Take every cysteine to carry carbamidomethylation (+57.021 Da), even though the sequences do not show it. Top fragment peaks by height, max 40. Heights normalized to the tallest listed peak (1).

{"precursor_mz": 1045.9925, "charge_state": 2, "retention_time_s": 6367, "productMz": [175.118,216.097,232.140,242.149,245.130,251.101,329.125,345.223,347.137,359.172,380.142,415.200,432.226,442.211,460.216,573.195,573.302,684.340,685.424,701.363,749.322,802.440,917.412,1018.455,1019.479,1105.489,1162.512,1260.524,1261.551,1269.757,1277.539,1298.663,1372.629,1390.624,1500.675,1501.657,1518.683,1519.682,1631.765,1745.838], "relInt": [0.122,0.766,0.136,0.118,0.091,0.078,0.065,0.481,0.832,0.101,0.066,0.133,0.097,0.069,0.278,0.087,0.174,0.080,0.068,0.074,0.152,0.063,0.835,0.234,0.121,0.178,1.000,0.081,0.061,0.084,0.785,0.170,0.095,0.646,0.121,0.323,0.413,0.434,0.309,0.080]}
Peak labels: y1 at 175.12 | y2 at 232.14 | y3 at 345.22 | y6 at 749.32 | y8 at 917.41 | y9 at 1018.46 | y10 at 1105.49 | y11 at 1162.51 | y12 at 1277.54 | y13 at 1390.62 | y14 at 1518.68 | b2 at 216.10 | b3 at 347.14 | b4 at 460.22 | b5 at 573.30 | b6 at 701.36 | y14-H2O at 1500.68 | y14-NH3 at 1501.66 | b3-H2O at 329.13 | b4-H2O at 442.21 | b6-NH3 at 684.34 | a4 at 432.23 | int LQ at 242.15 | int ML at 245.13 | int NML at 359.17 | int PACED at 573.20 | y14 M+1 at 1519.68
Call: TNMLLQLDGSTPACEDIGR
Probability correct: 0.99
Formula: C85H143N25O32S2; Mass error: -3.2 ppm; Bonds covered: 14 of 18; Organism: Mytilus edulis; Observed mass: 2089.970 Da

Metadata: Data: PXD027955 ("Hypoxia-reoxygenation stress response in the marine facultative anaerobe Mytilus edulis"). The biological material was derived from Mytilus edulis. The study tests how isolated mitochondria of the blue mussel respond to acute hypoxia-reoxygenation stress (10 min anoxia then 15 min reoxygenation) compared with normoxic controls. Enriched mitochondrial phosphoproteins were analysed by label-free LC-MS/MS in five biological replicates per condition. Recorded for this sample: material: digestive gland mitochondria; extract: phosphoprotein enrichment; treatment: hypoxia-reoxygenation (10 min anoxia, 15 min reoxygenation). Peptides were generated by digestion with trypsin. The experiment used Q Exactive as its mass spectrometer.